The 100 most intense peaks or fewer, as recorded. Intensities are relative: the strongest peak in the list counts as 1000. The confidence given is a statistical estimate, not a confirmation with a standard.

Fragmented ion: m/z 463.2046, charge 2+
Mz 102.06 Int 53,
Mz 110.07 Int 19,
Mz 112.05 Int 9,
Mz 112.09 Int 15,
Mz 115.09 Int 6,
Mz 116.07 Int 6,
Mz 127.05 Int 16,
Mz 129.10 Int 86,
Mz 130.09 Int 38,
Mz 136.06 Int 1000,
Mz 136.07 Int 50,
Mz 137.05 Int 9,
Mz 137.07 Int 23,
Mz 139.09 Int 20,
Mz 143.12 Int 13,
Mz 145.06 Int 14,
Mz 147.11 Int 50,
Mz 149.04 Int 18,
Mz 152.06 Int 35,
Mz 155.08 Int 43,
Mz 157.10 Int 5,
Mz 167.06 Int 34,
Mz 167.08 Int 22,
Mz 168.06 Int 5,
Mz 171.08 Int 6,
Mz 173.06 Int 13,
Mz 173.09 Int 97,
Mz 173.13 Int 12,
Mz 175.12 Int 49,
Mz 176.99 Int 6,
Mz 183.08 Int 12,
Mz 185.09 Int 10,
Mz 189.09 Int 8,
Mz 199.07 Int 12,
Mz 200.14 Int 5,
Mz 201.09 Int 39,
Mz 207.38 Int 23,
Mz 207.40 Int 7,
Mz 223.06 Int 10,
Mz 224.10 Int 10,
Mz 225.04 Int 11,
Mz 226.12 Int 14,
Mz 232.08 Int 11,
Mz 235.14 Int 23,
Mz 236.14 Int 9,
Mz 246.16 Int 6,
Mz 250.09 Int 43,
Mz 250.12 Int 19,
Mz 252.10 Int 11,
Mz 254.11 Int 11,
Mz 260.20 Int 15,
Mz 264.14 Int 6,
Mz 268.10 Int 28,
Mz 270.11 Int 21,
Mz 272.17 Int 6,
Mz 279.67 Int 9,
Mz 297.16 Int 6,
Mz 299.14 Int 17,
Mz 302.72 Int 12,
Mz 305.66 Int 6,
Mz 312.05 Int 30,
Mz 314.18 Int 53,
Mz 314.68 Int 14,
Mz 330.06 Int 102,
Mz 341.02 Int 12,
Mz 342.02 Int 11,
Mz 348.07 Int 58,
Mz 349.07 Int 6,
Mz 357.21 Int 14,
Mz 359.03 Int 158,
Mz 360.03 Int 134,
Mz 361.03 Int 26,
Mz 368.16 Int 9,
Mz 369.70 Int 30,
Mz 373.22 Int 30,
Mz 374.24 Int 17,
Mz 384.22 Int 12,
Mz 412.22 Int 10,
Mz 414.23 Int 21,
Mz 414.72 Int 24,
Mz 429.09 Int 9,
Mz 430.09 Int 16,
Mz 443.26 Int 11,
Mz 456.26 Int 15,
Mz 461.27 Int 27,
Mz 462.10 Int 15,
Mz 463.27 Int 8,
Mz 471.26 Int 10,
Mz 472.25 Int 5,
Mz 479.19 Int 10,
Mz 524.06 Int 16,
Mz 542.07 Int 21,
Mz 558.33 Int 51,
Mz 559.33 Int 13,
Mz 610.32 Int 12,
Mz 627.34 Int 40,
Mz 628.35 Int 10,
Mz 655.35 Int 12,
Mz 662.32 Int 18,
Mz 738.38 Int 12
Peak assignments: 102.06 imm(E), 129.10 y1-H2O, 130.09 y1-NH3, 147.11 y1, 173.09 a2, 183.08 b2-H2O, 201.09 b2, 260.20 y2, 270.11 b3-H3PO4, 279.67 y5++, 314.18 y6-H3PO4++, 314.68 y6-H3PO4++ M+1, 357.21 y3-NH3, 374.24 y3, 443.26 y4-H2O, 461.27 y4, 558.33 y5, 559.33 y5 M+1, 627.34 y6-H3PO4, 628.35 y6-H3PO4 M+1
Assignment: AES[Phospho]PSNLK (confidence 99%)
Theoretical neutral mass: 924.3954 Da; Precursor mass error: -0.8 ppm; Matched intensity: 20%; Bond coverage: 6 of 7; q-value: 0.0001; From protein: DUF7719 domain-containing protein (NCU09509, Q7S1G2); Location: 6-13; Taxon: Neurospora crassa

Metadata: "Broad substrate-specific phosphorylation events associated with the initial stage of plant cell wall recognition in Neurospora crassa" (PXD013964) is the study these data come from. The sample was sourced from Neurospora crassa. Experimental condition: strain: FGSC 2489; genotype: wild type; medium: Vogel's salts, pre-grown on 2% sucrose; treatment: cellobiose; dose: 0.5%; time: 2 minute; extract: IMAC phosphopeptide enrichment. Protease used: trypsin. Measured on Q Exactive.